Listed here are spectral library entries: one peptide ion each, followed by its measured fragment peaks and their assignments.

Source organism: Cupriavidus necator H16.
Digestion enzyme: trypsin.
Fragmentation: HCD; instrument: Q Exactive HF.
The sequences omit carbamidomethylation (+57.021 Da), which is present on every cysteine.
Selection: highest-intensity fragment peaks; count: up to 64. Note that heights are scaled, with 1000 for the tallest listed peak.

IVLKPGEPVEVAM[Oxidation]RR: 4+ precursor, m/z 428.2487
120.081	24
129.102	789
130.086	36
139.112	30
143.118	15 int(VA-CO)
147.113	37
149.045	29
155.082	21 int(PG)
159.113	17
167.056	15
169.134	27
171.113	15 int(VA)
175.119	49 y1+
185.117	90
185.165	333 a2+
197.165	19
203.128	249
211.362	27
213.160	100 b2+
242.186	74 int(LK)
247.646	35
257.248	28
261.643	25
262.141	45
284.124	51 int(PGE)
290.154	35
292.686	14 y5-CH4SO++
303.847	17
324.685	26 y5++
325.180	33 y8+++
325.691	29
326.190	34
339.688	35
340.189	46
341.018	57
359.028	280
385.219	34
389.205	34 y6++
396.229	36
396.732	56
398.218	27
412.219	20 int(KPGE)
419.552	97 y11+++
438.742	30 y7++
440.917	23
453.273	18
455.267	87 y8-CH4SO++
456.575	17
461.249	25
462.251	68 y12+++
487.266	156 y8++
532.968	20 y14+++
533.304	24 y14+++ M+1
548.298	21 y10-CH4SO++
580.298	80 y10++
596.825	497 y11-CH4SO++
601.391	15
619.820	28 y11-H2O++
620.314	40 y11-NH3++
628.825	1000 y11++
660.873	36 y12-CH4SO++
687.415	18
692.873	93 y12++
758.485	20
How sure: 0.99